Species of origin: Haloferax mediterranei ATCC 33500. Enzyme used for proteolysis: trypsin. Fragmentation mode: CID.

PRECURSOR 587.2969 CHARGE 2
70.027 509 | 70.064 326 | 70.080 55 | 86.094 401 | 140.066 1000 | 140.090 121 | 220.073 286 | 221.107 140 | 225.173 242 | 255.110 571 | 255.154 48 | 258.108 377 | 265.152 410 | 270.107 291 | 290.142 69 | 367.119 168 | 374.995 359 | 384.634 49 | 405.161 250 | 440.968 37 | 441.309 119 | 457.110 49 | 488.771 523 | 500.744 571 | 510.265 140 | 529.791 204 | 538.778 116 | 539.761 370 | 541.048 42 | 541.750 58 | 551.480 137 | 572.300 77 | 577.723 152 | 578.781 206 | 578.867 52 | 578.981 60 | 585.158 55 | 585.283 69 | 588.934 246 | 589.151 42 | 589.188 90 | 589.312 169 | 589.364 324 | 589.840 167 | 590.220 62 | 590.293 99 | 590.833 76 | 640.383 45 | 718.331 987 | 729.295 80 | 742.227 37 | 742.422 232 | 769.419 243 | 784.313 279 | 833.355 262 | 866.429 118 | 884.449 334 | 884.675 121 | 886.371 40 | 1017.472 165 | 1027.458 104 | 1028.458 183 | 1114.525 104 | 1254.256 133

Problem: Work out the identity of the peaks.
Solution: 290.142 -> y2, 718.331 -> y6, 833.355 -> y7, 1017.472 -> y9, 640.383 -> b6, 769.419 -> b7, 884.449 -> b8, 886.371 -> y8-H2O, 510.265 -> b5-NH3, 866.429 -> b8-H2O, 578.781 -> prec-NH3²⁺, 258.108 -> int(ADA), 86.094 -> imm. L/I

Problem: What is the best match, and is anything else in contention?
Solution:
1) RIADALEDRD [99%]

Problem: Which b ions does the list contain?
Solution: b6, b7 and b8.

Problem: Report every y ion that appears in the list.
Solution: y2, y6, y7 and y9.

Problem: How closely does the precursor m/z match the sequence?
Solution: The calculated value is m/z 587.2966, and the resulting error is +0.6 ppm.

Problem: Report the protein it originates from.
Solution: Glycine-rich protein (HFX_1182, I3R3T5), residues 129 to 138.